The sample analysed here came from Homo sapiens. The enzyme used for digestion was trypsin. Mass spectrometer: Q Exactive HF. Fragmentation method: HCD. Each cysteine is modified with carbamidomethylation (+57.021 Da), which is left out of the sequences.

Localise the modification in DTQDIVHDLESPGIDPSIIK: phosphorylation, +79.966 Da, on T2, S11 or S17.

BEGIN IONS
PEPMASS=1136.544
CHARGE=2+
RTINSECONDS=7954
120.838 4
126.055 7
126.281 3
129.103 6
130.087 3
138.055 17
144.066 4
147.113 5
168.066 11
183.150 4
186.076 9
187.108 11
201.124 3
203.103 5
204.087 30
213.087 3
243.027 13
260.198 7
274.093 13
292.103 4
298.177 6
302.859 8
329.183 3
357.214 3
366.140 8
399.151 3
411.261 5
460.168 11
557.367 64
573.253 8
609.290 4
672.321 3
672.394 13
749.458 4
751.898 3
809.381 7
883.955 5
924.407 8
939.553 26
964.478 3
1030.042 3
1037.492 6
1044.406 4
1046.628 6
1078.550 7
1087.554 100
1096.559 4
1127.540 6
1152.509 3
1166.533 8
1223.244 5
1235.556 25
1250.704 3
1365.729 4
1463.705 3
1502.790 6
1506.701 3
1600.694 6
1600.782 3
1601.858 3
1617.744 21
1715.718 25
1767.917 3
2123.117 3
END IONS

The modified residue is S11: DTQDIVHDLES[+79.9663]PGIDPSIIK. S11 fits y5 at 557.367, y9 at 939.553 and b15 at 1715.718; the alternative, S17, fails to. With the modification on S11 there is a fit to b4 at 460.168, b5 at 573.253 and b10 at 1166.533; with it on T2 there is not.

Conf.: high, 99%
Assigned peaks: 147.113: y1, 260.198: y2, 557.367: y5, 672.394: y6, 939.553: y9, 1463.705: y13, 964.478: y17^2+, 460.168: b4, 573.253: b5, 672.321: b6, 809.381: b7, 924.407: b8, 1037.492: b9, 1166.533: b10, 1600.694: b14, 1715.718: b15, 129.103: y1-H2O, 130.087: y1-NH3, 609.290: y11-H2O^2+, 1250.704: y12-H3PO4, 1365.729: y13-H3PO4, 1502.790: y14-H3PO4, 751.898: y14-H3PO4^2+, 1601.858: y15-H3PO4, 1030.042: y19-H3PO4^2+, 1235.556: b11-H3PO4, 1617.744: b15-H3PO4, 1087.554: precursor-H3PO4^2+, 1127.540: precursor-H2O^2+, 201.124: internal SI, 213.087: internal DP, 298.177: internal PSI, 411.261: internal PSII